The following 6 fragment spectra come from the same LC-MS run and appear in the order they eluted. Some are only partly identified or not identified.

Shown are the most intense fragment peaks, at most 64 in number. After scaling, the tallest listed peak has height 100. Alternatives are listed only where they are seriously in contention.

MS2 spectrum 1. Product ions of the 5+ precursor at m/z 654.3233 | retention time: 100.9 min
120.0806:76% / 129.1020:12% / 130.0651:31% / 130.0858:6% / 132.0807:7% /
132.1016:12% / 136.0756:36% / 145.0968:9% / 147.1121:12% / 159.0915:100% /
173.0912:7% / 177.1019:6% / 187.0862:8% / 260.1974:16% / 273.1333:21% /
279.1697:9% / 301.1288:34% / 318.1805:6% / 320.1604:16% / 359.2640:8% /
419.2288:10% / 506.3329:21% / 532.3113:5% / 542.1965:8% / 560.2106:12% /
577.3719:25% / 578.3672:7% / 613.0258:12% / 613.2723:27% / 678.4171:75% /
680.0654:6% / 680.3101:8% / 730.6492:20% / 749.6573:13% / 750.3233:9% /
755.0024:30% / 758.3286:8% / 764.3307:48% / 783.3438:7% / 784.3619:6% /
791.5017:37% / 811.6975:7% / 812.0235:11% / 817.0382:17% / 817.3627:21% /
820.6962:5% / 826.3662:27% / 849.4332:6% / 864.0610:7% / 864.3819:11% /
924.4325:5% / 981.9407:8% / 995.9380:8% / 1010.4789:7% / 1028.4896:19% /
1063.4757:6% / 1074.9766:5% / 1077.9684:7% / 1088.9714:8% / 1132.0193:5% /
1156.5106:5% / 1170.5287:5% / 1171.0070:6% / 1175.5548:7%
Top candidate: HYDGSYSTFGERYGRNQGNTWLTAFVLK (prob. 90%)
Intensity explained: 62%; Cleavages seen: 11 of 27; Protein: Alpha-2-macroglobulin (A2M, P01023); Residues the ladder does not order: H1-Y2, D3-S5, Y6-N19
Peak labels:
120.0806:76% "immonium F" / 129.1020:12% "y1-18" / 130.0651:31% "unknown" / 130.0858:6% "y1-17" / 132.0807:7% "unknown" /
132.1016:12% "unknown" / 136.0756:36% "immonium Y" / 145.0968:9% "internal TA-28" / 147.1121:12% "y1" / 159.0915:100% "immonium W" /
173.0912:7% "internal TA" / 177.1019:6% "unknown" / 187.0862:8% "unknown" / 260.1974:16% "y2" / 273.1333:21% "a2" /
279.1697:9% "unknown" / 301.1288:34% "b2" / 318.1805:6% "internal AFV" / 320.1604:16% "internal TAF" / 359.2640:8% "y3" /
419.2288:10% "internal TAFV" / 506.3329:21% "y4" / 532.3113:5% "unknown" / 542.1965:8% "b5-18" / 560.2106:12% "b5" /
577.3719:25% "y5" / 578.3672:7% "unknown" / 613.0258:12% "unknown" / 613.2723:27% "unknown" / 678.4171:75% "y6" /
680.0654:6% "unknown" / 680.3101:8% "unknown" / 730.6492:20% "b19(3+)" / 749.6573:13% "unknown" / 750.3233:9% "unknown" /
755.0024:30% "unknown" / 758.3286:8% "unknown" / 764.3307:48% "b20(3+)" / 783.3438:7% "unknown" / 784.3619:6% "unknown" /
791.5017:37% "y7" / 811.6975:7% "unknown" / 812.0235:11% "unknown" / 817.0382:17% "unknown" / 817.3627:21% "unknown" /
820.6962:5% "unknown" / 826.3662:27% "b21(3+)" / 849.4332:6% "unknown" / 864.0610:7% "b22(3+)" / 864.3819:11% "unknown" /
924.4325:5% "unknown" / 981.9407:8% "unknown" / 995.9380:8% "unknown" / 1010.4789:7% "unknown" / 1028.4896:19% "unknown" /
1063.4757:6% "unknown" / 1074.9766:5% "unknown" / 1077.9684:7% "unknown" / 1088.9714:8% "unknown" / 1132.0193:5% "unknown" /
1156.5106:5% "unknown" / 1170.5287:5% "unknown" / 1171.0070:6% "unknown" / 1175.5548:7% "unknown"

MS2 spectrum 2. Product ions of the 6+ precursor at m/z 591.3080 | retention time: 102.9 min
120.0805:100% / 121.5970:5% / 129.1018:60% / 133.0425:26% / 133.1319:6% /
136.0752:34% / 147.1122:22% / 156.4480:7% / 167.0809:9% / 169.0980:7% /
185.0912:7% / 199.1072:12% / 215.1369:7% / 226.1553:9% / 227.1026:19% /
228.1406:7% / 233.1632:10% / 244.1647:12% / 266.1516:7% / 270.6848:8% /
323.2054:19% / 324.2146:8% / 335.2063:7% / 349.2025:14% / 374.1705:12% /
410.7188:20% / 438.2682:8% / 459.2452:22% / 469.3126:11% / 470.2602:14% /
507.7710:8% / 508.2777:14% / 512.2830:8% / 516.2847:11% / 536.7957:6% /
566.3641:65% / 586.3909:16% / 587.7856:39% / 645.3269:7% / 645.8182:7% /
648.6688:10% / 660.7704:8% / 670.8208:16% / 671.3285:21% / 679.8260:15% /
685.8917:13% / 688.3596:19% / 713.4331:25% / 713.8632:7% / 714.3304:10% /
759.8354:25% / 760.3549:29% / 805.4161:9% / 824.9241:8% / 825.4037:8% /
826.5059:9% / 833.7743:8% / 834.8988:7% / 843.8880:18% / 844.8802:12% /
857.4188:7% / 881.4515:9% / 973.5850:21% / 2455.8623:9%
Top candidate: RVESKYGPPC[+57.0215]PSC[+57.0215]PAPEFLGGPSVFLFPPKPK (prob. 90%)
Intensity explained: 64%; Cleavages seen: 13 of 31; Protein: Immunoglobulin heavy constant gamma 4 (IGHG4, P01861); Residues the ladder does not order: R1-G7, P11-S12, C13-A15, P16-L19, G20-V24, F25-L26, P29-K30
Peak labels:
120.0805:100% "b2-17(2+)" / 121.5970:5% "unknown" / 129.1018:60% "y1-18" / 133.0425:26% "immonium C(cam)" / 133.1319:6% "unknown" /
136.0752:34% "immonium Y" / 147.1122:22% "y1" / 156.4480:7% "unknown" / 167.0809:9% "internal PS-18" / 169.0980:7% "internal PA" /
185.0912:7% "internal PS" / 199.1072:12% "internal PE-28" / 215.1369:7% "unknown" / 226.1553:9% "y2-18" / 227.1026:19% "internal PE" /
228.1406:7% "unknown" / 233.1632:10% "unknown" / 244.1647:12% "y2" / 266.1516:7% "internal PAP" / 270.6848:8% "unknown" /
323.2054:19% "internal PPK" / 324.2146:8% "unknown" / 335.2063:7% "unknown" / 349.2025:14% "unknown" / 374.1705:12% "internal PEF" /
410.7188:20% "b7(2+)" / 438.2682:8% "unknown" / 459.2452:22% "b8(2+)" / 469.3126:11% "y4" / 470.2602:14% "unknown" /
507.7710:8% "b9(2+)" / 508.2777:14% "unknown" / 512.2830:8% "unknown" / 516.2847:11% "unknown" / 536.7957:6% "unknown" /
566.3641:65% "y5" / 586.3909:16% "unknown" / 587.7856:39% "b10(2+)" / 645.3269:7% "unknown" / 645.8182:7% "unknown" /
648.6688:10% "unknown" / 660.7704:8% "unknown" / 670.8208:16% "b12-18(2+)" / 671.3285:21% "b12-18(2+) isotope" / 679.8260:15% "b12(2+)" /
685.8917:13% "y13(2+)" / 688.3596:19% "unknown" / 713.4331:25% "y6" / 713.8632:7% "unknown" / 714.3304:10% "unknown" /
759.8354:25% "unknown" / 760.3549:29% "unknown" / 805.4161:9% "unknown" / 824.9241:8% "unknown" / 825.4037:8% "unknown" /
826.5059:9% "unknown" / 833.7743:8% "unknown" / 834.8988:7% "unknown" / 843.8880:18% "b15(2+)" / 844.8802:12% "unknown" /
857.4188:7% "unknown" / 881.4515:9% "unknown" / 973.5850:21% "y8" / 2455.8623:9% "unknown"

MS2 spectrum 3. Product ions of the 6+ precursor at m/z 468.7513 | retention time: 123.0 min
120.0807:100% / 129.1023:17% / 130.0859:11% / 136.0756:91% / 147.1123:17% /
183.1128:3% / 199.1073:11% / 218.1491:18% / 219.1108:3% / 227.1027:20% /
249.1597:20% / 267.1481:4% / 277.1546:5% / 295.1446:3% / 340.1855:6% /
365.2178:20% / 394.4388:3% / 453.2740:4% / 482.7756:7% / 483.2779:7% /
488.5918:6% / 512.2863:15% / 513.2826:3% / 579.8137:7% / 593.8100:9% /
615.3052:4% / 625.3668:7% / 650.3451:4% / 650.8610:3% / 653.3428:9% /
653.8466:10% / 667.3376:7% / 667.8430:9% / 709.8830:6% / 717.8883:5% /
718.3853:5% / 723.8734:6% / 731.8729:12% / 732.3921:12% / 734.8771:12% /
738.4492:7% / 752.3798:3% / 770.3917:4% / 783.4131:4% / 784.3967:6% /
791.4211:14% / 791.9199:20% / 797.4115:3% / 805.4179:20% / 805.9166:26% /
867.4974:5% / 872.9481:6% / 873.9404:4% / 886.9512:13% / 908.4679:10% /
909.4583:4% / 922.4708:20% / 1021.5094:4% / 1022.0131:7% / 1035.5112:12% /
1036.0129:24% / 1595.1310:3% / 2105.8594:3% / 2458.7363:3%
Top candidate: YLYEIARRHPYFYAPELLFFAK (prob. 99%)
Intensity explained: 71%; Cleavages seen: 13 of 21; Protein: Albumin (ALB, P02768); Residues the ladder does not order: Y1-L2, Y3-P10
Peak labels:
120.0807:100% "immonium F" / 129.1023:17% "y1-18" / 130.0859:11% "y1-17" / 136.0756:91% "immonium Y" / 147.1123:17% "y1" /
183.1128:3% "y3(2+)" / 199.1073:11% "internal PE-28" / 218.1491:18% "y2" / 219.1108:3% "internal FA" / 227.1027:20% "internal PE" /
249.1597:20% "a2" / 267.1481:4% "internal FF-28" / 277.1546:5% "b2" / 295.1446:3% "internal FF" / 340.1855:6% "internal PEL" /
365.2178:20% "y3" / 394.4388:3% "unknown" / 453.2740:4% "unknown" / 482.7756:7% "y8(2+)" / 483.2779:7% "y8(2+) isotope" /
488.5918:6% "unknown" / 512.2863:15% "y4" / 513.2826:3% "unknown" / 579.8137:7% "unknown" / 593.8100:9% "unknown" /
615.3052:4% "b14(3+)" / 625.3668:7% "y5" / 650.3451:4% "b10(2+)" / 650.8610:3% "unknown" / 653.3428:9% "unknown" /
653.8466:10% "unknown" / 667.3376:7% "unknown" / 667.8430:9% "unknown" / 709.8830:6% "unknown" / 717.8883:5% "unknown" /
718.3853:5% "unknown" / 723.8734:6% "unknown" / 731.8729:12% "b11(2+)" / 732.3921:12% "unknown" / 734.8771:12% "unknown" /
738.4492:7% "y6" / 752.3798:3% "unknown" / 770.3917:4% "unknown" / 783.4131:4% "unknown" / 784.3967:6% "unknown" /
791.4211:14% "unknown" / 791.9199:20% "unknown" / 797.4115:3% "unknown" / 805.4179:20% "b12(2+)" / 805.9166:26% "b12(2+) isotope" /
867.4974:5% "y7" / 872.9481:6% "unknown" / 873.9404:4% "unknown" / 886.9512:13% "b13(2+)" / 908.4679:10% "unknown" /
909.4583:4% "unknown" / 922.4708:20% "b14(2+)" / 1021.5094:4% "unknown" / 1022.0131:7% "unknown" / 1035.5112:12% "b16(2+)" /
1036.0129:24% "b16(2+) isotope" / 1595.1310:3% "unknown" / 2105.8594:3% "unknown" / 2458.7363:3% "unknown"

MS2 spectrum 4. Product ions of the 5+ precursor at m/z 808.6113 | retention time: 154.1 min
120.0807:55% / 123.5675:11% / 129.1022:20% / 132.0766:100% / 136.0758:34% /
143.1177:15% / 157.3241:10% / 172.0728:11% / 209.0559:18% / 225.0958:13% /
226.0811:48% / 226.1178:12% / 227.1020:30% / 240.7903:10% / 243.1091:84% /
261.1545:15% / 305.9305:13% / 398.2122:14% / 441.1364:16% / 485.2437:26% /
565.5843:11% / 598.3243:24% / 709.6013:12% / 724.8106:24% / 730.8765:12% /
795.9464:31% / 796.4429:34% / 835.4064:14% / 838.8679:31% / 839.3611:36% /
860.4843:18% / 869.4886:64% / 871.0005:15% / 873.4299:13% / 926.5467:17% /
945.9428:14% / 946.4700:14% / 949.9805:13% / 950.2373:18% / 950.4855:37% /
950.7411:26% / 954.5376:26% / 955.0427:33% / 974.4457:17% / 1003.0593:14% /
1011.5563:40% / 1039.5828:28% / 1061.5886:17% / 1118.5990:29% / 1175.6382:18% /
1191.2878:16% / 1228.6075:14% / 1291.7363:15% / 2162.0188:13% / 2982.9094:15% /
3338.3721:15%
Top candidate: NQPEVDM[+15.9949]SDRGISNMLDVNGLFTLSHITQLVLSHNK (prob. 50%); else NQPEVDMSDRGISNM[+15.9949]LDVNGLFTLSHITQLVLSHNK (prob. 40%)
The peaks do not settle the modification site.
Protein: Ras suppressor protein 1 (RSU1, Q15404)
Peak labels, taking the likeliest candidate:
120.0807:55% "immonium F" / 123.5675:11% "unknown" / 129.1022:20% "y1-18" / 132.0766:100% "unknown" / 136.0758:34% "unknown" /
143.1177:15% "unknown" / 157.3241:10% "unknown" / 172.0728:11% "unknown" / 209.0559:18% "unknown" / 225.0958:13% "b2-18" /
226.0811:48% "b2-17" / 226.1178:12% "unknown" / 227.1020:30% "unknown" / 240.7903:10% "unknown" / 243.1091:84% "b2" /
261.1545:15% "y2" / 305.9305:13% "unknown" / 398.2122:14% "y3" / 441.1364:16% "unknown" / 485.2437:26% "y4" /
565.5843:11% "unknown" / 598.3243:24% "y5" / 709.6013:12% "unknown" / 724.8106:24% "unknown" / 730.8765:12% "unknown" /
795.9464:31% "y14(2+)" / 796.4429:34% "y14(2+) isotope" / 835.4064:14% "unknown" / 838.8679:31% "unknown" / 839.3611:36% "unknown" /
860.4843:18% "y15-18(2+)" / 869.4886:64% "y15(2+)" / 871.0005:15% "unknown" / 873.4299:13% "unknown" / 926.5467:17% "unknown" /
945.9428:14% "unknown" / 946.4700:14% "unknown" / 949.9805:13% "unknown" / 950.2373:18% "unknown" / 950.4855:37% "unknown" /
950.7411:26% "unknown" / 954.5376:26% "y17(2+)" / 955.0427:33% "y17(2+) isotope" / 974.4457:17% "unknown" / 1003.0593:14% "unknown" /
1011.5563:40% "y18(2+)" / 1039.5828:28% "y9" / 1061.5886:17% "unknown" / 1118.5990:29% "y20(2+)" / 1175.6382:18% "unknown" /
1191.2878:16% "unknown" / 1228.6075:14% "unknown" / 1291.7363:15% "unknown" / 2162.0188:13% "unknown" / 2982.9094:15% "unknown" /
3338.3721:15% "unknown"

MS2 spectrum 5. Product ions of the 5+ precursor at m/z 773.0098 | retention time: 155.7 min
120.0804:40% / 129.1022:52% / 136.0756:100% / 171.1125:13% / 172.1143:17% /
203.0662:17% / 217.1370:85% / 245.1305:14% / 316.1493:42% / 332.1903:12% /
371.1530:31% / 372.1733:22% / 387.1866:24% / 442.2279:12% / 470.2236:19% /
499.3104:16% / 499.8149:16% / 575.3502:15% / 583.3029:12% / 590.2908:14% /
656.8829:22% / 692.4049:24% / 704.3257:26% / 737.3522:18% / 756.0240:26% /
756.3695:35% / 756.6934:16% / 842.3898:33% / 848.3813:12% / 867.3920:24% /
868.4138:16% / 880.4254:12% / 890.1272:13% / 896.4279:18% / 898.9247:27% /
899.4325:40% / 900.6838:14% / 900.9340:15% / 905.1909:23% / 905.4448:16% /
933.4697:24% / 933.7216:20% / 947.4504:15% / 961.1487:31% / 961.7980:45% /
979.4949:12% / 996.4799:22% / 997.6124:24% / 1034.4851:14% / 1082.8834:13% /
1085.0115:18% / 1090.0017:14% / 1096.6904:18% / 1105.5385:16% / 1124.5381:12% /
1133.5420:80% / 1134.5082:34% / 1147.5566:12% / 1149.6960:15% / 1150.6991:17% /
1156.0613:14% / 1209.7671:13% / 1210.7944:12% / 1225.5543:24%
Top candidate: SDIAPVARLLIYAVLPTGDVIGDSAKYDVENC[+57.0215]LANK (prob. 90%)
Intensity explained: 50%; Cleavages seen: 17 of 35; Protein: Alpha-2-macroglobulin (A2M, P01023); Residues the ladder does not order: S1-D2, P5-V6, A7-I11, V14-L15, G18-V20, G22-D23, S24-K26, Y27-D28, E30-L33, A34-K36
Peak labels:
120.0804:40% "unknown" / 129.1022:52% "y1-18" / 136.0756:100% "immonium Y" / 171.1125:13% "unknown" / 172.1143:17% "unknown" /
203.0662:17% "b2" / 217.1370:85% "unknown" / 245.1305:14% "unknown" / 316.1493:42% "b3" / 332.1903:12% "y3" /
371.1530:31% "internal PTGD" / 372.1733:22% "unknown" / 387.1866:24% "b4" / 442.2279:12% "unknown" / 470.2236:19% "internal PTGDV" /
499.3104:16% "unknown" / 499.8149:16% "unknown" / 575.3502:15% "b11(2+)" / 583.3029:12% "b6" / 590.2908:14% "unknown" /
656.8829:22% "b12(2+)" / 692.4049:24% "b13(2+)" / 704.3257:26% "y12-17(2+)" / 737.3522:18% "unknown" / 756.0240:26% "y21(3+)" /
756.3695:35% "y13(2+)" / 756.6934:16% "unknown" / 842.3898:33% "y15(2+)" / 848.3813:12% "y7" / 867.3920:24% "unknown" /
868.4138:16% "unknown" / 880.4254:12% "unknown" / 890.1272:13% "unknown" / 896.4279:18% "unknown" / 898.9247:27% "y16(2+)" /
899.4325:40% "y16(2+) isotope" / 900.6838:14% "unknown" / 900.9340:15% "unknown" / 905.1909:23% "unknown" / 905.4448:16% "unknown" /
933.4697:24% "unknown" / 933.7216:20% "unknown" / 947.4504:15% "y8" / 961.1487:31% "unknown" / 961.7980:45% "unknown" /
979.4949:12% "unknown" / 996.4799:22% "unknown" / 997.6124:24% "unknown" / 1034.4851:14% "y19(2+)" / 1082.8834:13% "unknown" /
1085.0115:18% "y20(2+)" / 1090.0017:14% "unknown" / 1096.6904:18% "unknown" / 1105.5385:16% "unknown" / 1124.5381:12% "y21-18(2+)" /
1133.5420:80% "y21(2+)" / 1134.5082:34% "unknown" / 1147.5566:12% "unknown" / 1149.6960:15% "b11" / 1150.6991:17% "b11 isotope" /
1156.0613:14% "unknown" / 1209.7671:13% "unknown" / 1210.7944:12% "unknown" / 1225.5543:24% "y10"

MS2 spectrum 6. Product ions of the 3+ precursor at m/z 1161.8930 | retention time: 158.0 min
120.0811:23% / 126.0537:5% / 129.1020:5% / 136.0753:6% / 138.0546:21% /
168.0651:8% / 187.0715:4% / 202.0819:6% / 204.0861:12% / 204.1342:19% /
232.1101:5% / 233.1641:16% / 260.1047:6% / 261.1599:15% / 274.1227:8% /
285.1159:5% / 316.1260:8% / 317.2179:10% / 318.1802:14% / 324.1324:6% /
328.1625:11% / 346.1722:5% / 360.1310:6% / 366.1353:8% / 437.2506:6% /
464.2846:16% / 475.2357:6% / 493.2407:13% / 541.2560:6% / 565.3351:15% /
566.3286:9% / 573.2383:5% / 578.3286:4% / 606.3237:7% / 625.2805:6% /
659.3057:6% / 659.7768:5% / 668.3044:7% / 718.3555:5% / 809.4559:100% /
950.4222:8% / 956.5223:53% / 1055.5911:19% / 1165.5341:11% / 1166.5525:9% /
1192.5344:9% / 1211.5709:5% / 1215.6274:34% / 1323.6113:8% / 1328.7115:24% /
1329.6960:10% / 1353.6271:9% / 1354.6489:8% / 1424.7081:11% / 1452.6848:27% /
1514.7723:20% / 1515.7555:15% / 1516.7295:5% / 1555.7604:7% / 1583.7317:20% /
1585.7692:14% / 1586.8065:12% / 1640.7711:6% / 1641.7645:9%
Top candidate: LFGFC[+57.0215]PTRADSTVMGGNSAGELC[+57.0215]VFPFTFLGK (prob. 99%)
Intensity explained: 68%; Cleavages seen: 18 of 31; Protein: Matrix metalloproteinase-9 (MMP9, P14780); Residues the ladder does not order: L1-F2, F4-C5, P6-D10, S11-T12, G16-A19, G20-E21, P26-F27, G31-K32
Peak labels:
120.0811:23% "immonium F" / 126.0537:5% "unknown" / 129.1020:5% "y1-18" / 136.0753:6% "unknown" / 138.0546:21% "unknown" /
168.0651:8% "unknown" / 187.0715:4% "internal AD" / 202.0819:6% "internal NS" / 204.0861:12% "unknown" / 204.1342:19% "y2" /
232.1101:5% "internal C[+57.0215]V-28" / 233.1641:16% "a2" / 260.1047:6% "internal C[+57.0215]V" / 261.1599:15% "b2" / 274.1227:8% "internal LC[+57.0215]" /
285.1159:5% "unknown" / 316.1260:8% "internal GGNS" / 317.2179:10% "y3" / 318.1802:14% "b3" / 324.1324:6% "unknown" /
328.1625:11% "unknown" / 346.1722:5% "unknown" / 360.1310:6% "internal MGGN" / 366.1353:8% "unknown" / 437.2506:6% "unknown" /
464.2846:16% "y4" / 475.2357:6% "unknown" / 493.2407:13% "internal FPFT" / 541.2560:6% "unknown" / 565.3351:15% "y5" /
566.3286:9% "unknown" / 573.2383:5% "unknown" / 578.3286:4% "unknown" / 606.3237:7% "unknown" / 625.2805:6% "b5" /
659.3057:6% "unknown" / 659.7768:5% "unknown" / 668.3044:7% "b12-18(2+)" / 718.3555:5% "unknown" / 809.4559:100% "y7" /
950.4222:8% "unknown" / 956.5223:53% "y8" / 1055.5911:19% "y9" / 1165.5341:11% "b10" / 1166.5525:9% "unknown" /
1192.5344:9% "unknown" / 1211.5709:5% "unknown" / 1215.6274:34% "y10" / 1323.6113:8% "unknown" / 1328.7115:24% "y11" /
1329.6960:10% "unknown" / 1353.6271:9% "b12" / 1354.6489:8% "unknown" / 1424.7081:11% "a13" / 1452.6848:27% "b13" /
1514.7723:20% "y13" / 1515.7555:15% "unknown" / 1516.7295:5% "unknown" / 1555.7604:7% "unknown" / 1583.7317:20% "b14" /
1585.7692:14% "unknown" / 1586.8065:12% "unknown" / 1640.7711:6% "b15" / 1641.7645:9% "b15 isotope"

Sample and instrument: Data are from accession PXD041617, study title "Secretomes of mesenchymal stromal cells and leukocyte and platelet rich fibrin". The sample is from Homo sapiens. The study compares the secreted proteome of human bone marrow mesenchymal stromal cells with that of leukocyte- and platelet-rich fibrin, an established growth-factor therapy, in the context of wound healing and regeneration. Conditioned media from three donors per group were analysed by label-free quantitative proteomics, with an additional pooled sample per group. Conditions of this sample: material: L-PRF conditioned medium; extract: conditioned medium, 3 kDa ultrafiltration. Digested with trypsin. The peptide ions were fragmented by HCD; the mass spectrometer was LTQ Orbitrap Elite.